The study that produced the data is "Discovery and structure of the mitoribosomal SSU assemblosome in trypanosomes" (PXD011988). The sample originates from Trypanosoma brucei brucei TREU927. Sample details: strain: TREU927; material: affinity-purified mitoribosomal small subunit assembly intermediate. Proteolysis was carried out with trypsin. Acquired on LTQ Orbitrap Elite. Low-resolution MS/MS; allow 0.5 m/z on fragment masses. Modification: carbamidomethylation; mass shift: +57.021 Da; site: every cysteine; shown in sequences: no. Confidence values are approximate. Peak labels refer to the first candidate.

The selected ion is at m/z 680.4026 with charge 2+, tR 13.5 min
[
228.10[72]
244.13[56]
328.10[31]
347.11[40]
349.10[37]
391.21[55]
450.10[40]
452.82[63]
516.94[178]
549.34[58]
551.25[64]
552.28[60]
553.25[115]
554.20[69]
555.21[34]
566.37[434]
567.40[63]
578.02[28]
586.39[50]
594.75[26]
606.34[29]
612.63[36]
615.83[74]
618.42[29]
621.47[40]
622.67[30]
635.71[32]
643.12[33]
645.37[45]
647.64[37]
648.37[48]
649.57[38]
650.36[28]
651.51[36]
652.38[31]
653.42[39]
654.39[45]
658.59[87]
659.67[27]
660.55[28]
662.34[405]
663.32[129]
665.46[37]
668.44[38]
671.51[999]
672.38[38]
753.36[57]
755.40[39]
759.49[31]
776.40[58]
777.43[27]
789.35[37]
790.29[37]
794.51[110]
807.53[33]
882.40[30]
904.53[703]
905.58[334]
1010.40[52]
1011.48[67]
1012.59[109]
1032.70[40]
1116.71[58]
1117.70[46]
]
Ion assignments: {"y2": 244.13, "y8^2+": 452.82, "y9^2+": 516.94, "y5-NH3": 549.34, "b5": 553.25, "y5": 566.37, "y5 M+1": 567.40, "b6-H2O": 648.37, "prec-H2O^2+": 671.51, "b7-H2O": 776.40, "b7": 794.51, "y7": 807.53, "y8": 904.53, "y8 M+1": 905.58, "y9": 1032.70, "b10": 1116.71, "b10 M+1": 1117.70}
Top candidate: EVVKPLQPPQPK
Chance of being right: 0.99
PTMs: none
Molecular formula: C63H106N16O17
Matched intensity: 58%
Backbone bonds with an ion: 5 of 11
Organism: Trypanosoma brucei
Order taken from the database: E1-V3, L6-Q7, P8-Q10, P11-K12